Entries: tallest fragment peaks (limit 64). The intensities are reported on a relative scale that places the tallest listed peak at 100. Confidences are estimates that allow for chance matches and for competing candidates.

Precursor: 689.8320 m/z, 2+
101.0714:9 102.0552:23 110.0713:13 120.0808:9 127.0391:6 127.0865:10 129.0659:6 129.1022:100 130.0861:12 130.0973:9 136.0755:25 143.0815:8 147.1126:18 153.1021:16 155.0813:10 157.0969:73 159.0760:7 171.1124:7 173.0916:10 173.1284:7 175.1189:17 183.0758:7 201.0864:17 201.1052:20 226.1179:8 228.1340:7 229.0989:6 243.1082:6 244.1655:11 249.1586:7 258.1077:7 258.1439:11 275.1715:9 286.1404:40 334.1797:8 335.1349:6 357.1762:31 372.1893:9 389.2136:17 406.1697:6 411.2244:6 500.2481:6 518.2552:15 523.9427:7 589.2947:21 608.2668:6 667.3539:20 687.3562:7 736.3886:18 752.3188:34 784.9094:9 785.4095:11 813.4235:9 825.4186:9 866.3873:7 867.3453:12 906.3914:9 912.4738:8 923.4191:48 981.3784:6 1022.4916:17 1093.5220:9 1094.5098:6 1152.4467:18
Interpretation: GVEAVGNYAENQK (0.99)
Formula: C58H91N17O22; Monoisotopic mass: 1377.6525 Da; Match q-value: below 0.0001; Organism: Drosophila melanogaster; Neutral mass: 1377.649 Da
Fragment ions:
Q immonium: 101.0714
E immonium: 102.0552
a2: 129.1022
y1-NH3: 130.0861
Y immonium: 136.0755
y1: 147.1126
b2: 157.0969
int. AV: 171.1124
int. EA-CO: 173.0916
int. EA-H2O: 183.0758
int. EA: 201.0864
int. AVG: 228.1340
int. NQ: 243.1082
a3: 258.1439
y2: 275.1715
b3: 286.1404
int. GNY: 335.1349
b4: 357.1762
y3-NH3: 372.1893
y3: 389.2136
int. GNYA: 406.1697
y4-H2O: 500.2481
y4: 518.2552
y5: 589.2947
y8-NH3: 906.3914
y8: 923.4191
y9: 1022.4916
y10: 1093.5220

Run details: The specimen is from Drosophila melanogaster. Digestion was done with trypsin. Fragmentation: HCD; instrument: Q Exactive.